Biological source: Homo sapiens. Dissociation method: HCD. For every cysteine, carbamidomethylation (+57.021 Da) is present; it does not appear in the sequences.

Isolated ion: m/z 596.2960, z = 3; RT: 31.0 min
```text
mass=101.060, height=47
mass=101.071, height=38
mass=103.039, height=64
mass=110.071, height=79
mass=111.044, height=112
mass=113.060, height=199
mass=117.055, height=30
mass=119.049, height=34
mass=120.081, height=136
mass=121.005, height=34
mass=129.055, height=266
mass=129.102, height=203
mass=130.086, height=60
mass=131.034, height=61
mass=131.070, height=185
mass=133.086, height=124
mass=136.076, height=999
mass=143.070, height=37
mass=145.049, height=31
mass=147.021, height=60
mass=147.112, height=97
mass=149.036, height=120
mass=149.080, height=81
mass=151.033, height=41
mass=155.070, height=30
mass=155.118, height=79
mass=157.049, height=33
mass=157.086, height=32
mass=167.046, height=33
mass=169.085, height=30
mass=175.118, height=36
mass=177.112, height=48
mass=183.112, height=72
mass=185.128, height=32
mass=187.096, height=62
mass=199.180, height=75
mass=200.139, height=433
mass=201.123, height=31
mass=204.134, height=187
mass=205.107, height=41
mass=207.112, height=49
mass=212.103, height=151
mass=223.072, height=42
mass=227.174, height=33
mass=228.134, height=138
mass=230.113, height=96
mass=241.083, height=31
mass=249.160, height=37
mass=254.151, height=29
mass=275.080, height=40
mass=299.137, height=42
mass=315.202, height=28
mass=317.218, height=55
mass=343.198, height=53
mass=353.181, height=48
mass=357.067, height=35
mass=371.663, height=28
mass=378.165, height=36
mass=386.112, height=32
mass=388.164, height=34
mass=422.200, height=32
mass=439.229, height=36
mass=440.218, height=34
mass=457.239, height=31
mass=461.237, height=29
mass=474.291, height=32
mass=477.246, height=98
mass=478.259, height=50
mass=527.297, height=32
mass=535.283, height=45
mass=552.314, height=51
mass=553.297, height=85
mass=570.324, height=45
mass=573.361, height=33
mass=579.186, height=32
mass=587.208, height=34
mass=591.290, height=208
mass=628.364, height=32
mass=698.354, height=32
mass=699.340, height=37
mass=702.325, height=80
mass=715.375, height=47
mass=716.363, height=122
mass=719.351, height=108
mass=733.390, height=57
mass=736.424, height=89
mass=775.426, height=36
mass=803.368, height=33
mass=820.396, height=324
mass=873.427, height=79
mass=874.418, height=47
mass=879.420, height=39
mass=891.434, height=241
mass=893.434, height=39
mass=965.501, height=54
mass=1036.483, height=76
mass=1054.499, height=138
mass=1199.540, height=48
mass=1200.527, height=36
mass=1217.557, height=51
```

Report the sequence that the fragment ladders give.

Precursor m/z 596.2960 at 3+ works out to 1785.866 Da neutral mass.

y fragments, read from the C-terminus, starting with one water and one proton (19.018):
y1 147.112: +128.094 = K
y2 204.134: +57.022 = G
y3 317.218: +113.084 = L/I
y4 477.246: +160.028 = C(+57.02)
y5 591.290: +114.044 = N
y6 719.351: +128.061 = Q
y7 820.396: +101.045 = T
y8 891.434: +71.038 = A
y9 1054.499: +163.065 = Y
y10 1217.557: +163.058 = Y
Subtract the last y ion from the whole peptide (MH+): 569.32 = a gap, not read here

b-ion ladder, read starting at the N-terminus, from a single proton (1.007):
b2 228.134: +227.127 = a gap that fits A + R, or L/I + N, or Q + V (order open)
b? 457.239: +229.105 = a gap that fits Q + T (order open)
b? 570.324: +113.085 = L/I
b? 733.390: +163.066 = Y

What the steps support is [227.127][229.105]LYYATQNCLGK; they leave the rest open. Each L may be isoleucine.

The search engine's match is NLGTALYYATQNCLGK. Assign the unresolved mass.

227.127 = NL (calculated 227.127)
229.105 = GTA (calculated 229.106)
Whole peptide: calculated 1785.872 Da, measured 1785.866.

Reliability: 99%
Peak labels: immonium Q = 101.071 | y1-H2O = 129.102 | y1-NH3 = 130.086 | immonium Y = 136.076 | y1 = 147.112 | internal AL = 185.128 | a2 = 200.139 | y2 = 204.134 | internal TQ-H2O = 212.103 | b2 = 228.134 | internal TQ = 230.113 | internal NC = 275.080 | y3 = 317.218 | internal LGTA = 343.198 | internal NCL = 388.164 | b5-H2O = 439.229 | b5-NH3 = 440.218 | b5 = 457.239 | y4 = 477.246 | b6-H2O = 552.314 | b6-NH3 = 553.297 | b6 = 570.324 | y5 = 591.290 | y6-NH3 = 702.325 | b7-H2O = 715.375 | b7-NH3 = 716.363 | y6 = 719.351 | b7 = 733.390 | y7-NH3 = 803.368 | y7 = 820.396 | y8-H2O = 873.427 | b8-NH3 = 879.420 | y8 = 891.434 | y9-H2O = 1036.483 | y9 = 1054.499 | y10-H2O = 1199.540 | y10-NH3 = 1200.527 | y10 = 1217.557